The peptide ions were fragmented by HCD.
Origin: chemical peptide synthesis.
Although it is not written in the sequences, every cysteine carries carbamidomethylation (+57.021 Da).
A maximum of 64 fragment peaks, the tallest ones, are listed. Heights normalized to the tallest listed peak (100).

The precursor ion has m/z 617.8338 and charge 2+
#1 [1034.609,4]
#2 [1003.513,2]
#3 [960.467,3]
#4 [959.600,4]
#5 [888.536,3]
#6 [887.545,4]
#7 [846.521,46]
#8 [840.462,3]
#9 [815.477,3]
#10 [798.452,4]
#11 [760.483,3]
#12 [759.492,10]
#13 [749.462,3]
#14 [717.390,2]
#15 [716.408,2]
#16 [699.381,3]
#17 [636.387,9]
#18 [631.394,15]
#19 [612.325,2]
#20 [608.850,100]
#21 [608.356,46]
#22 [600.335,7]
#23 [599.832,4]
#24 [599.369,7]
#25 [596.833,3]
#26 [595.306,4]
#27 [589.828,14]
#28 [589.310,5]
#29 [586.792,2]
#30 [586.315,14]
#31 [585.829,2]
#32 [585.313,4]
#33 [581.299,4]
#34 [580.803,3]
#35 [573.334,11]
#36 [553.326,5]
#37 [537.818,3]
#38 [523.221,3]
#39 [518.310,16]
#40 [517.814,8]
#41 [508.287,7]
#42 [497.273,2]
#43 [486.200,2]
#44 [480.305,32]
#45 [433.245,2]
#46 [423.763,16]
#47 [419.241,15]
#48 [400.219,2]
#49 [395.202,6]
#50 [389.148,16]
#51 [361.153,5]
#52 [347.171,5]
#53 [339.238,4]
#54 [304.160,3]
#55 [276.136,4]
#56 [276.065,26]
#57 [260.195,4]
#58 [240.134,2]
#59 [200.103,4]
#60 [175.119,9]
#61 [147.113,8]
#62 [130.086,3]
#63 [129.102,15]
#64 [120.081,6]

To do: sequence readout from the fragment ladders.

The precursor is at m/z 617.8338, its charge is 2+, and its neutral mass is 1233.653 Da.

y series (read from the C-terminus; start 19.018, water plus a proton):
y1 175.119: +156.101 = R
y3 395.202: +220.083 = possibly G + Y (order not shown)
y4 508.287: +113.085 = L/I
y5 636.387: +128.100 = K
y6 749.462: +113.075 = L/I
y7 846.521: +97.059 = P
y8 959.600: +113.079 = L/I
Taking the last y ion from MH+ leaves 275.06 = possibly C(+57.02) + D (order not shown)

b series | from N-terminus | start H+ (1.007):
b2 276.065: +275.058 = possibly C(+57.02) + D (order not shown)
b3 389.148: +113.083 = L/I
b4 486.200: +97.052 = P
b 840.462: +354.262 = a gap of unknown composition
b 1003.513: +163.051 = Y
Last b ion to whole peptide (MH+, less water): 213.14 = possibly G + R (order not shown)

Given the precursor mass, the b ion at 1003.513 and the y ion at 175.119 break bonds that are 57.04 apart: G

Together the steps give [275.058 Da]LPLKLYGR, with each open stretch written as its mass. L is written for L/I.

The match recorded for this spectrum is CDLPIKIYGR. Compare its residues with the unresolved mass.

C(cam)D weighs 275.058, for the gap of 275.058.
Its calculated mass is 1233.654 Da, and the precursor gives 1233.653.

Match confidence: secure, 99%
Fragment matches: y1 at 175.119, y3 at 395.202, y4 at 508.287, y5 at 636.387, y6 at 749.462, y7 at 846.521, y7^2+ at 423.763, y8 at 959.600, y8^2+ at 480.305, y9^2+ at 537.818, b2 at 276.065, b3 at 389.148, b4 at 486.200, b7 at 840.462, b8 at 1003.513, a3 at 361.153, internal-PIK at 339.238
Probably co-isolated: QAFQKIVPFR (2+, m/z 617.36): b2 at 200.103, b3 at 347.171, y3 at 419.241, y4 at 518.310, y5 at 631.394, b6 at 716.408, y6 at 759.492, b7 at 815.477, y7 at 887.545, y8 at 1034.609